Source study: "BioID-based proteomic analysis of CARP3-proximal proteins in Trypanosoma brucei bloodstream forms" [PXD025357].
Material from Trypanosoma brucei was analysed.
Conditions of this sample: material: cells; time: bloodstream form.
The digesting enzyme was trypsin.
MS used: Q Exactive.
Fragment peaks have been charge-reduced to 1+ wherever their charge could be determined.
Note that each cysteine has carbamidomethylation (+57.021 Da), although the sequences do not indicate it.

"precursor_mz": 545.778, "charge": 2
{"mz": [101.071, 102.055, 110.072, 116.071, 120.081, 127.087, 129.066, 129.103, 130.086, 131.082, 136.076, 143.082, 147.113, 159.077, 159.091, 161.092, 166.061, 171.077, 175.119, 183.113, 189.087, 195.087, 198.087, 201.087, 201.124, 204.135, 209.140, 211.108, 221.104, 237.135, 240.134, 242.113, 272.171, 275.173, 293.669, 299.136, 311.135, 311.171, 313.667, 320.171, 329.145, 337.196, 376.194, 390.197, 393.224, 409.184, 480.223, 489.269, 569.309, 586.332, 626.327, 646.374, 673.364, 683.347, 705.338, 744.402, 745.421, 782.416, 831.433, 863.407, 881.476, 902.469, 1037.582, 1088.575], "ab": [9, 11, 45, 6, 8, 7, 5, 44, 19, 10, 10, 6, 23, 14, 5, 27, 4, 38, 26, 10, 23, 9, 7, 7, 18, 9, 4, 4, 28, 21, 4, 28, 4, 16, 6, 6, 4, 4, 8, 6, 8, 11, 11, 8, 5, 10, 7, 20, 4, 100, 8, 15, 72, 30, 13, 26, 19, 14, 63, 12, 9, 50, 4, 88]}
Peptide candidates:
1. TSASASPLGSGR	99%
Monoisotopic mass: 1089.5415 Da; Explained intensity: 44%; Cleavages seen: 7 of 11; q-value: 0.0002; Protein: C3H1-type domain-containing protein (Tb07.28I8.10, D6XKD1); Position in protein: 202-213; Precursor neutral mass: 1089.541 Da; Order taken from the database: T1-S2, P7-L8, G9-G11
Peak identities: internal-SA-CO (131.082) | internal-SA (159.077) | a2 (161.092) | b2-H2O (171.077) | y1 (175.119) | b2 (189.087) | b3-H2O (242.113) | y6^2+ (293.669) | b4-H2O (329.145) | y4 (376.194) | y6-NH3 (569.309) | y6 (586.332) | y7 (673.364) | y8 (744.402) | y9 (831.433) | y10 (902.469)